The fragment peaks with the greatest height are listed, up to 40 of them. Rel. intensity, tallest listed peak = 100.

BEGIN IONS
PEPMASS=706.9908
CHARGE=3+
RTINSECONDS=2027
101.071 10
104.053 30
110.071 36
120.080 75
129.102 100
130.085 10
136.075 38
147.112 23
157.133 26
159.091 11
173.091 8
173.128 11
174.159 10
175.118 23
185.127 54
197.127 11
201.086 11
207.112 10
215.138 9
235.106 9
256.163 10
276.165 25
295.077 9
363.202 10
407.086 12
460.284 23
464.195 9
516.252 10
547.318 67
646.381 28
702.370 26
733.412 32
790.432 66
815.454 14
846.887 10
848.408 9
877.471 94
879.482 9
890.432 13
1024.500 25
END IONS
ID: IAAEMVDSM(+15.99)MM(+15.99)SGSVSAITR (0.40) or IAAEMVDSMM(+15.99)M(+15.99)SGSVSAITR (0.40) or IAAEM(+15.99)VDSMMM(+15.99)SGSVSAITR (0.15)
Species: Vibrio cholerae; Neutral mass: 2117.951 Da
Peak identities, assuming the first: imm. M 104.053 | a_2 157.133 | int AE-CO 173.091 | y_1 175.118 | b_2 185.127 | int IT-H2O 197.127 | int AE 201.086 | int IT 215.138 | b_3 256.163 | y_2 276.165 | y_4 460.284 | b_5 516.252 | y_5 547.318 | y_6 646.381 | y_7 733.412 | y_8 790.432 | y_9 877.471 | y_10 1024.500

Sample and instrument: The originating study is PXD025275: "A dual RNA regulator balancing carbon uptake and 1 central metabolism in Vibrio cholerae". This sample is of Vibrio cholerae O1 biovar El Tor str. N16961 origin. Sample details: material: cell lysate immunoprecipitate; genotype: wild type with SPA-tagged vcdP over-expression plasmid; treatment: anti-FLAG pull-down; medium: LB; time: mid-log phase. For digestion, trypsin was used. Instrument used: Q Exactive Plus. Fragmentation used: HCD.